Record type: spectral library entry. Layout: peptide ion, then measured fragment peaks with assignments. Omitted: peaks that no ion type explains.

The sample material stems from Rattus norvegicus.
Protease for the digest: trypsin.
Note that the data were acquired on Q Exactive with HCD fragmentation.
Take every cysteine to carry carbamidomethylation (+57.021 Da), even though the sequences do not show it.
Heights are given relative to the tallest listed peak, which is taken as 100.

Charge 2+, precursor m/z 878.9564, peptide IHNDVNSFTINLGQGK
1506.762 / 52.9 (y14)
1392.687 / 16.6 (y13)
1277.686 / 13.8 (y12)
1255.585 / 12.3 (b11)
1178.615 / 30.8 (y11)
1064.559 / 15.9 (y10)
1010.450 / 12.5 (b9-H2O)
830.466 / 16.1 (y8)
822.401 / 13.9 (y15++)
729.416 / 13.3 (y7)
616.337 / 39.2 (y6)
579.286 / 17.1 (b5)
502.296 / 13.7 (y5)
480.215 / 18.7 (b4)
389.215 / 36.2 (y4)
365.191 / 18.6 (b3)
251.150 / 100.0 (b2)
223.155 / 19.3 (a2)
204.133 / 21.8 (y2)
147.112 / 12.3 (y1)
Match confidence: almost certain

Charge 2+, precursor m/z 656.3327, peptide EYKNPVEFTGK
1019.544 / 10.6 (y9)
891.453 / 43.5 (y8)
777.413 / 100.0 (y7)
680.358 / 10.9 (y6)
647.326 / 10.9 (precursor-H2O++)
581.292 / 20.2 (y5)
535.251 / 14.7 (b4)
517.239 / 20.1 (b4-H2O)
452.250 / 22.3 (y4)
403.200 / 9.5 (b3-H2O)
326.169 / 8.2 (internal PVE)
305.181 / 11.6 (y3)
265.118 / 32.4 (a2)
229.117 / 8.9 (internal VE)
212.104 / 8.9 (internal NP)
204.135 / 29.5 (y2)
201.124 / 9.3 (internal VE-CO)
197.130 / 14.7 (internal PV)
169.133 / 13.4 (internal PV-CO)
147.112 / 22.4 (y1)
Match confidence: almost certain

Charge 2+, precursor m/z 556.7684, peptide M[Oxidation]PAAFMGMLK
965.498 / 33.9 (y9)
868.440 / 42.3 (y8)
797.405 / 48.7 (y7)
789.341 / 27.9 (b8-CH4SO)
726.370 / 50.3 (y6)
448.259 / 30.3 (y4)
316.133 / 31.7 (b3)
288.135 / 33.0 (a3)
260.197 / 51.8 (y2)
252.135 / 42.0 (b3-CH4SO)
245.096 / 30.2 (b2)
240.135 / 52.1 (internal PAA)
181.097 / 67.0 (b2-CH4SO)
147.113 / 100.0 (y1)
Match confidence: almost certain